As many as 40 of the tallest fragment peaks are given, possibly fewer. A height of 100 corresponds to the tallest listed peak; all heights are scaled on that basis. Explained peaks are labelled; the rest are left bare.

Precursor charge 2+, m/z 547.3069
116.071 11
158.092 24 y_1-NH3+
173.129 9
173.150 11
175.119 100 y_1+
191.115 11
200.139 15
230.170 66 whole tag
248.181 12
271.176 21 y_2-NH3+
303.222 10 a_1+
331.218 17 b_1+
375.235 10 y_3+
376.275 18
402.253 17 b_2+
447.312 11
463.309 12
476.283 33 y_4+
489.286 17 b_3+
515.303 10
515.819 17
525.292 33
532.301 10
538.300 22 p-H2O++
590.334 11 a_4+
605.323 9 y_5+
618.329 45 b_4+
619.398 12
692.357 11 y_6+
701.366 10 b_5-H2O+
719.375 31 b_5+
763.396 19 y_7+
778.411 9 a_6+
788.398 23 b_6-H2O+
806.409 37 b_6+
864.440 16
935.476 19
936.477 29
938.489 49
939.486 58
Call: [+229.1629]-TASETSLR
Estimated probability: 0.99
PTMs: a TMT 6/10/11-plex tag on the N-terminus | Calculated mass: 1092.5978 Da | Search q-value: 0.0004

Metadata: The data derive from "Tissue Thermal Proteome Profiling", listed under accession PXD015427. In terms of species, the sample is from Rattus norvegicus. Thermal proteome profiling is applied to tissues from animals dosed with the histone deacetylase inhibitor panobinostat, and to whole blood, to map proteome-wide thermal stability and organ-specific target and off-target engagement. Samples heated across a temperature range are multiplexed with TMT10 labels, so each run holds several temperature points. The protease here was trypsin. The spectra come from Q Exactive, and fragmentation was by HCD.